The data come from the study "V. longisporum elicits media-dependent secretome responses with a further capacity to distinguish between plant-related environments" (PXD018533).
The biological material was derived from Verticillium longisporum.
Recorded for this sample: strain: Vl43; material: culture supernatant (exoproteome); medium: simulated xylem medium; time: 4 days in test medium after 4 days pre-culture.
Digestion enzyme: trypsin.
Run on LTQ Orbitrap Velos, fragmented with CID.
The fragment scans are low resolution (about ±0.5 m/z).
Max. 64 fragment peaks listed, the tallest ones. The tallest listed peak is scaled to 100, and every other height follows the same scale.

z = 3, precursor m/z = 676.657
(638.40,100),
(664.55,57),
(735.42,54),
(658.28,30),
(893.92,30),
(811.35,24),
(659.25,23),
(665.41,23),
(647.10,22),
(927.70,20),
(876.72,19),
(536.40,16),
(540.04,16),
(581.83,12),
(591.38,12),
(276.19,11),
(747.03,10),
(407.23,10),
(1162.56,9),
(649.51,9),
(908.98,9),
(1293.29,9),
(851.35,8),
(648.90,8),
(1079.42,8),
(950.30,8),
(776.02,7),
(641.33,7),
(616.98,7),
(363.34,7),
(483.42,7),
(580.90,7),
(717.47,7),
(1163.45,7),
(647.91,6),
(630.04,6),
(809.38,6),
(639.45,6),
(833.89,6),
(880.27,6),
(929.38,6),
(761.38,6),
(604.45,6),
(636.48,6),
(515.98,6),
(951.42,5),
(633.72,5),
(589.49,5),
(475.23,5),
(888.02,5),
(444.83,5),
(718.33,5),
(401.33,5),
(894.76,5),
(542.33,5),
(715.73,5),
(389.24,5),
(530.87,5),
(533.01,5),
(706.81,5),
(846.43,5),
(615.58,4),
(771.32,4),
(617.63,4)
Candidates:
* M(+15.99)SLVM(+15.99)AWVETIAQEMTR (prob. 99%)
Calculated monoisotopic mass: 2026.9526 Da | Intensity explained: 52% | Measured neutral mass: 2026.949 Da | Order not fixed by the main ion series: M1-W7, T10-I11
Peak annotations: 276.19 y2 | 389.24 y3-18 | 407.23 y3 | 475.23 y8^2+ | 536.40 y4 | 540.04 y9^2+ | 581.83 b10-18^2+ | 589.49 y10^2+ | 638.40 b11-18^2+ | 664.55 y5 | 735.42 y6 | 747.03 b13^2+ | 811.35 b14^2+ | 851.35 b7 | 876.72 b15^2+ | 927.70 b16^2+ | 1079.42 b9 | 1162.56 b10-18 | 1163.45 b10-18 iso1